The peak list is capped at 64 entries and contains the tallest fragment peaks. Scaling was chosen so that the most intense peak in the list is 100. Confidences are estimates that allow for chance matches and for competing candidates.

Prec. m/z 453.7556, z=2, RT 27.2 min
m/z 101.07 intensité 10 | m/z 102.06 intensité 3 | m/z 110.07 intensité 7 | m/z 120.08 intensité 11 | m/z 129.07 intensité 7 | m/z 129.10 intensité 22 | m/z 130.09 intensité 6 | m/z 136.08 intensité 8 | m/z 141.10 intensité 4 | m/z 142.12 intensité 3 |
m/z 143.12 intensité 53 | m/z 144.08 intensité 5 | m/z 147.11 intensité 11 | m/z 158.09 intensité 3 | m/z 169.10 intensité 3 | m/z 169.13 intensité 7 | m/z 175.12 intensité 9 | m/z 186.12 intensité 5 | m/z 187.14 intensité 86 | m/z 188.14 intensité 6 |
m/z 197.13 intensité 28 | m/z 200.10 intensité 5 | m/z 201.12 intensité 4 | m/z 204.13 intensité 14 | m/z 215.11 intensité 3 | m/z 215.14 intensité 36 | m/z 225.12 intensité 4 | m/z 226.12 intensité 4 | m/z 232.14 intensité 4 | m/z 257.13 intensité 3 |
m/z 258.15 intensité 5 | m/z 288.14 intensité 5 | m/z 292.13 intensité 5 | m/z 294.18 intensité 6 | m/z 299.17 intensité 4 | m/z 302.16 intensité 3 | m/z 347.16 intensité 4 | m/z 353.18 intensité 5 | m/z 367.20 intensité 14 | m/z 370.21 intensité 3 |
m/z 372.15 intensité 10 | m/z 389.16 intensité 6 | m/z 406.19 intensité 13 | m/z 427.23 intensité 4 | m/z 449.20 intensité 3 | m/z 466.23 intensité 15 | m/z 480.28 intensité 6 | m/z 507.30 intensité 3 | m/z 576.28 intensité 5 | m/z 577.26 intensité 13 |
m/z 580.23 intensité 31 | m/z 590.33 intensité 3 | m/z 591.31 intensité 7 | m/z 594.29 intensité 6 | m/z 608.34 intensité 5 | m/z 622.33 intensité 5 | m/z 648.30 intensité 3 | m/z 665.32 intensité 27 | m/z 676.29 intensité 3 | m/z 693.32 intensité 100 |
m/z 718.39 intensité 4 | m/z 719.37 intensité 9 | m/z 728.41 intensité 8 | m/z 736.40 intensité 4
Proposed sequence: [Carbamidomethyl]-IQQLYGK
Confidence: 0.75
Other candidates: n/a
Measured neutral mass: 905.497 Da
Marked peaks:
y1 147.11
y2 204.13
y3 367.20
y4 480.28
y5 608.34
y6 736.40
b2 299.17
b3 427.23
y1-H2O 129.10
y1-NH3 130.09
y2-H2O 186.12
y5-NH3 591.31
y6-NH3 719.37
a1 143.12
int(QQL) 370.21
imm. Q 101.07
imm. Y 136.08

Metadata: Species sampled: Equus caballus. Experimental condition: material: embryo (conceptus). Protease: trypsin. Fragmentation: HCD; instrument: Q Exactive HF.